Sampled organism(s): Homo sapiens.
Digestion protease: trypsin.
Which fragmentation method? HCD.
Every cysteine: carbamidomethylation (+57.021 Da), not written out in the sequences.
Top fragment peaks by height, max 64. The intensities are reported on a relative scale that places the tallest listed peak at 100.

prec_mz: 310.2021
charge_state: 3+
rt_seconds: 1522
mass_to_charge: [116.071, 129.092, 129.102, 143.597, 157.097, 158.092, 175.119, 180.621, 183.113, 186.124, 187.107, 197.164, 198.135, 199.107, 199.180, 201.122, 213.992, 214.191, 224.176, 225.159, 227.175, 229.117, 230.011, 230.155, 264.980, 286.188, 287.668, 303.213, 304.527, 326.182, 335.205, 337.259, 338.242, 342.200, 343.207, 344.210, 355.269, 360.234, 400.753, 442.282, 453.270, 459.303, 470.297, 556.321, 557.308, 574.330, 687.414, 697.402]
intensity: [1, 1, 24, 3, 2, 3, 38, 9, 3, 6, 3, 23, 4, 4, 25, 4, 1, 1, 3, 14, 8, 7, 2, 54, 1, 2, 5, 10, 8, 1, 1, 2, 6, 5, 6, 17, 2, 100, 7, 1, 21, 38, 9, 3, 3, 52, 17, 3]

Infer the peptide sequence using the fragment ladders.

At charge 3+, a precursor m/z of 310.2021 gives a neutral mass of 927.584 Da.

Reading from the C-terminal end, the y series starts at water plus a proton (19.018):
y1 175.119: +156.101 = R
y2 303.213: +128.094 = K
y3 360.234: +57.021 = G
y4 459.303: +99.069 = V
y5 574.330: +115.027 = D
y6 687.414: +113.084 = L/I
Last y -> MH+ (whole peptide): 241.18 = a gap, perhaps K + L/I

b ions in order from the N-terminus, measured from a proton (1.007):
b(n) 355.269: +354.262 = an unassigned stretch
b(n) 470.297: +115.028 = D

These singly charged ions give only part of the sequence: [gap 241.18]LDVGKR. L stands for leucine or isoleucine, which have the same mass.

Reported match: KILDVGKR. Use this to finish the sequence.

241.18 = KI (calculated 241.179)
Calculated mass 927.587 Da; observed 927.584 Da.

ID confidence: 0.99
Ion assignments:
- y1, 175.119
- y2, 303.213
- y3, 360.234
- y3(2+), 180.621
- y4, 459.303
- y4(2+), 230.155
- y5, 574.330
- y5(2+), 287.668
- y6, 687.414
- y6(2+), 344.210
- y7(2+), 400.753
- b3, 355.269
- b4, 470.297
- y1-NH3, 158.092
- y2-NH3, 286.188
- y2-NH3(2+), 143.597
- y3-NH3, 343.207
- y5-H2O, 556.321
- y5-NH3, 557.308
- y6-H2O(2+), 335.205
- b2-H2O, 224.176
- b2-NH3, 225.159
- b3-H2O, 337.259
- b3-NH3, 338.242
- b4-NH3, 453.270
- a2, 214.191
- precursor-NH3(3+), 304.527
- internal VG-CO, 129.102
- internal VG, 157.097
- internal GK, 186.124
- internal IL-CO, 199.180
- internal LD-CO, 201.122
- internal IL, 227.175
- internal LD, 229.117
- internal ILD, 342.200